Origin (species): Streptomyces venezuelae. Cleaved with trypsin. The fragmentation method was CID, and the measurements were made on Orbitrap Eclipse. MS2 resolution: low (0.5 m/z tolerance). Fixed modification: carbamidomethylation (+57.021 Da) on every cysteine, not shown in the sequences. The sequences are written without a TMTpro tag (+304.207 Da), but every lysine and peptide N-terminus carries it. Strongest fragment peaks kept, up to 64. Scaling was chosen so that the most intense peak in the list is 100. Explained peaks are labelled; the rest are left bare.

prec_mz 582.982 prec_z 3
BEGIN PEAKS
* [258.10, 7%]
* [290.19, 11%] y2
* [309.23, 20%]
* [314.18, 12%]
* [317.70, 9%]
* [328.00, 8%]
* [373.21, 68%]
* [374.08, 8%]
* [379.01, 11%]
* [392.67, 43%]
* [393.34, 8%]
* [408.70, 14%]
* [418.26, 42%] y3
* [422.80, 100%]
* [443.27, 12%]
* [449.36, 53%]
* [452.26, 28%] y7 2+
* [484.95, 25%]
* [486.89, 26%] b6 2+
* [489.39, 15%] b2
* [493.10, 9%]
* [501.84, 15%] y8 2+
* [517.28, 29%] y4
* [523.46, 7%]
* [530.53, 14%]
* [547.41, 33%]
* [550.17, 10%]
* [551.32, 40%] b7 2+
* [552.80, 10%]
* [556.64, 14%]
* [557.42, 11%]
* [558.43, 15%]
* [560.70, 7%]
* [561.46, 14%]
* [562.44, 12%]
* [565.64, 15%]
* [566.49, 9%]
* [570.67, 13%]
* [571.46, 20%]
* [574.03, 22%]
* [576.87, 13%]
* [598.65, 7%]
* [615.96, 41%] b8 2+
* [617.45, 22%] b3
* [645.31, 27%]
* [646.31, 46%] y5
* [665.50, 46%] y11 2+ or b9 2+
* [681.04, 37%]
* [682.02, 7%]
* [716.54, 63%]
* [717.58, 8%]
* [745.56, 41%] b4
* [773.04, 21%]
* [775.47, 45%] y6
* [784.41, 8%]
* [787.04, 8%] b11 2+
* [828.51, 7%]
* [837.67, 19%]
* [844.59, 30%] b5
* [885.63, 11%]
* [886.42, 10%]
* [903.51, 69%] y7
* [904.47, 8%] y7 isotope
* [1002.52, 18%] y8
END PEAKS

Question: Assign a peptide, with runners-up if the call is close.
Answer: IAQQVQEEVQDR
Conf.: 99%

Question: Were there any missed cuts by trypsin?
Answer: Missed sites: 0.

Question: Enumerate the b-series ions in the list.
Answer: b2, b3, b4, b5, b6, b7, b8 and b11.

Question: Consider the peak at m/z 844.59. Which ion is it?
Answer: The annotation at m/z 844.59 is b5, which stands for the first 5 residues (IAQQV), charge 1+.

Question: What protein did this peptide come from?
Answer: PadR family transcriptional regulator (DEJ46_12715, A0A5P2AQI2), residues 174 to 185.